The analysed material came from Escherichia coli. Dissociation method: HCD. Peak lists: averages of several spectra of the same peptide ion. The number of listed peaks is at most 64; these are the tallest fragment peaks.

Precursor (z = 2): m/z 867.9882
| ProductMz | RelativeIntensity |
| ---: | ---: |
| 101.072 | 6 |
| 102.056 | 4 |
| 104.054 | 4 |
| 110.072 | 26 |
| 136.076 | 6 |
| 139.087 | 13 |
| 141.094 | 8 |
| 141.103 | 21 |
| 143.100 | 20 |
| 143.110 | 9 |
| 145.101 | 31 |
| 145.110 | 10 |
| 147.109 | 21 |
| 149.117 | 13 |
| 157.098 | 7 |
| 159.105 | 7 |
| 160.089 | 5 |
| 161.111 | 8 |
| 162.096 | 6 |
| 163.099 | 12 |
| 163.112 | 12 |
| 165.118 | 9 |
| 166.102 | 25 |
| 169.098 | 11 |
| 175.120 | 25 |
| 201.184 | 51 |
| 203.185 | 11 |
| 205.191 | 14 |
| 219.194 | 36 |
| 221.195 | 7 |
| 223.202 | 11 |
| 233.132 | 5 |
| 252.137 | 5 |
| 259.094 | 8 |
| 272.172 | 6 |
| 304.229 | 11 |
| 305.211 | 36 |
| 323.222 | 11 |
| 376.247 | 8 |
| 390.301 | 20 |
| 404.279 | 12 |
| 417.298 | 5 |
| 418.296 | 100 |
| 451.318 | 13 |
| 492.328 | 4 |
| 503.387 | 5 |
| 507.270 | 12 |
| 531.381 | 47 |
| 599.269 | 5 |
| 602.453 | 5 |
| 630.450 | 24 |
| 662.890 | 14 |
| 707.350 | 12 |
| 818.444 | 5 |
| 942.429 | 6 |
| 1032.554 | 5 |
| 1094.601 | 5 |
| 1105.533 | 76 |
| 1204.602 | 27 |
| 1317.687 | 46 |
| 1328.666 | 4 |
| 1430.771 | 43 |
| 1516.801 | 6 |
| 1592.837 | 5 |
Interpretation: (itraq8)-IIVPATEAENFAR
Confidence: 99%
Source protein: Uncharacterized metal-dependent hydrolase YjjV (yjjV, P39408) | Position in protein: 36-48 | Species: Escherichia coli | Stretches of unproven order: P4-E7, A8-E9, N10-A12
Fragment matches: 418.296: b1; 1105.533: y10; 531.381: b2; 1317.687: y12; 305.211: cleaved tag; 1204.602: y11; 175.120: y1; 630.450: b3; 390.301: a1; 507.270: y4; 707.350: y6; 599.269: PATEAE internal; 602.453: a3; 503.387: a2; 102.056: imm. E